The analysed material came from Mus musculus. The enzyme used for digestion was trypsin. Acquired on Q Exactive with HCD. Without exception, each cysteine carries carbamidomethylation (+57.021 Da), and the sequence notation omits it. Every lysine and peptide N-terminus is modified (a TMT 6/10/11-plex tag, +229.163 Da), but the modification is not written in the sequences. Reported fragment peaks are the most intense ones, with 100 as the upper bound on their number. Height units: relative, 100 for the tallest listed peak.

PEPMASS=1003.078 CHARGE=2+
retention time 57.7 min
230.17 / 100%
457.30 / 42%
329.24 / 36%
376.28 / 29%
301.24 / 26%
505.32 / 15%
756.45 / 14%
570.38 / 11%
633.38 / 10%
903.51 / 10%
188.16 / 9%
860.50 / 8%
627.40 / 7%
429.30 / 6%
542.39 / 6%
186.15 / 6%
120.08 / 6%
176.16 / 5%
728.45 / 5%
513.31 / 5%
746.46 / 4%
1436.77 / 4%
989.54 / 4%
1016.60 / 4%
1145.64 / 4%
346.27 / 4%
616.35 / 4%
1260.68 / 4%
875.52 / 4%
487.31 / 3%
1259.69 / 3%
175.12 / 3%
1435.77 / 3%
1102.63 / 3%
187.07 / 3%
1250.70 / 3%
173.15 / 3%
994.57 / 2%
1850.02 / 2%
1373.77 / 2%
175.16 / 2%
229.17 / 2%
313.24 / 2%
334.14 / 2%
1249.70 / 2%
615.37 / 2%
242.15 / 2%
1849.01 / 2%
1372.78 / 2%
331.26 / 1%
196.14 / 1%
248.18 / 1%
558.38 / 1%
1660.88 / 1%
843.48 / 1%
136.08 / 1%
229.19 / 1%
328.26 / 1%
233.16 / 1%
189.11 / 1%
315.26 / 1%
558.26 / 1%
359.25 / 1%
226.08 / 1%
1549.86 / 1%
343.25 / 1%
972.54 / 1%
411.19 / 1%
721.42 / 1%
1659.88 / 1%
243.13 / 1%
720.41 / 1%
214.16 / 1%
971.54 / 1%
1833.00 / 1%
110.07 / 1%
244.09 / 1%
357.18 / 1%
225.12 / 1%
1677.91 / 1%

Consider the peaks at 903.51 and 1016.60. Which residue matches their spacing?
The peaks are 113.09 apart, matching leucine or isoleucine (L/I) with residue mass 113.08.

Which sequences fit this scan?
VQLGEFLENLQEK
Estimated confidence: secure, 99%

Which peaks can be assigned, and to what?
120.08 imm(F) | 187.07 internal GE | 214.16 internal QL-CO | 225.12 internal LE-H2O | 226.08 internal EN-H2O | 230.17 cleaved tag | 242.15 internal QL | 243.13 internal LE | 244.09 internal EN | 301.24 a1 | 329.24 b1 | 334.14 internal GEF | 357.18 internal LEN | 359.25 y1-NH3 | 376.28 y1 | 429.30 a2 | 457.30 b2 | 487.31 y2-H2O | 505.32 y2 | 542.39 a3 | 570.38 b3 | 615.37 y3-H2O | 616.35 y3-NH3 | 627.40 b4 | 633.38 y3 | 728.45 y4-H2O | 746.46 y4 | 756.45 b5 | 843.48 y5-NH3 | 860.50 y5 | 875.52 a6 | 903.51 b6 | 971.54 y6-H2O | 972.54 y6-H2O iso1 | 989.54 y6 | 1016.60 b7 | 1102.63 y7 | 1145.64 b8 | 1249.70 y8 | 1250.70 y8 iso1 | 1259.69 b9 | 1260.68 b9 iso1 | 1372.78 b10 | 1373.77 b10 iso1 | 1435.77 y10 | 1436.77 y10 iso1 | 1659.88 y12-NH3 | 1660.88 y12-NH3 iso1

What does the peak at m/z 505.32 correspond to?
The peak at m/z 505.32 comes from y2, that is, the last 2 residues (EK), charge 1+.

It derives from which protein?
Cardiomyopathy-associated protein 5 (Cmya5, Q70KF4), residues 3217 to 3229.

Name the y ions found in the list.
y1, y2, y3, y4, y5, y6, y7, y8 and y10.

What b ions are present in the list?
b1, b2, b3, b4, b5, b6, b7, b8, b9 and b10.